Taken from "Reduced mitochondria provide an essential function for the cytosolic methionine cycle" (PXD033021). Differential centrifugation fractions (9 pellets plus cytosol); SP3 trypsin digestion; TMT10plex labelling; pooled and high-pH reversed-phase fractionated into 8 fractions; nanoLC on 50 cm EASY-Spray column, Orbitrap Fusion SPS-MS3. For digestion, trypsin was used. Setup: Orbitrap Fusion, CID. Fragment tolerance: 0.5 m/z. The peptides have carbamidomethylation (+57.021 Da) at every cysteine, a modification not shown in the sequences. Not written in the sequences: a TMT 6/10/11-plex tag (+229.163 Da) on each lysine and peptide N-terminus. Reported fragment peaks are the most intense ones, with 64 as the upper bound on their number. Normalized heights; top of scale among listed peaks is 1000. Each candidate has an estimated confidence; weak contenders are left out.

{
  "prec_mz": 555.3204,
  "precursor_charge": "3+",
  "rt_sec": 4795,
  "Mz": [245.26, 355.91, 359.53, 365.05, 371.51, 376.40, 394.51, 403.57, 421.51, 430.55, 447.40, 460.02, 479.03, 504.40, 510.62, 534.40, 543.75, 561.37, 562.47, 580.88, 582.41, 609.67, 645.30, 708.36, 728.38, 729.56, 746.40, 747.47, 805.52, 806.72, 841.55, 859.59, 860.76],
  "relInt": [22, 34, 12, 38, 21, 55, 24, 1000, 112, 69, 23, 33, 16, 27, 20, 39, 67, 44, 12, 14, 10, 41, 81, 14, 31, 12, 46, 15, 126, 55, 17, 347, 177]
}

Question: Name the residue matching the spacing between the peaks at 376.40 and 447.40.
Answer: The residue matching the gap of 71.00 is alanine (A), residue mass 71.04.

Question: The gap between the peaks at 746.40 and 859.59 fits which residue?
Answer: Observed 113.19, residue mass 113.08, matched to leucine or isoleucine (L/I).

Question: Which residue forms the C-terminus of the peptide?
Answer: K = lysine.

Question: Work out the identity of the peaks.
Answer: y1 = 376.40 | y2 = 447.40 | y3 = 504.40 | y6 = 805.52 | y6^2 = 403.57 | y7^2 = 460.02 | b5 = 746.40 | b6 = 859.59 | b5-H2O = 728.38 | b6-H2O^2 = 421.51 | b4 or b11^2 = 645.30 | b5-H2O+i = 729.56 | b5+i = 747.47 | y6+i = 806.72 | b6+i = 860.76

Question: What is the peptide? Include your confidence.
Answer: {"NSLTTLPM(ox)GGAK": "near certain, 99%"}

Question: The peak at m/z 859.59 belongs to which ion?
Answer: The annotation at m/z 859.59 is b6, which stands for the first 6 residues (NSLTTL), charge 1+.

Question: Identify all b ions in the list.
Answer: b5 and b6.

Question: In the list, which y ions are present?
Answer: y1, y2, y3, y6 and y7.

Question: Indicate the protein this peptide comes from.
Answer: Glutamate dehydrogenase (PAPYR_6291, A0ABQ8UHX7), residues 115 to 126; it is shared, with other genes numbering 1.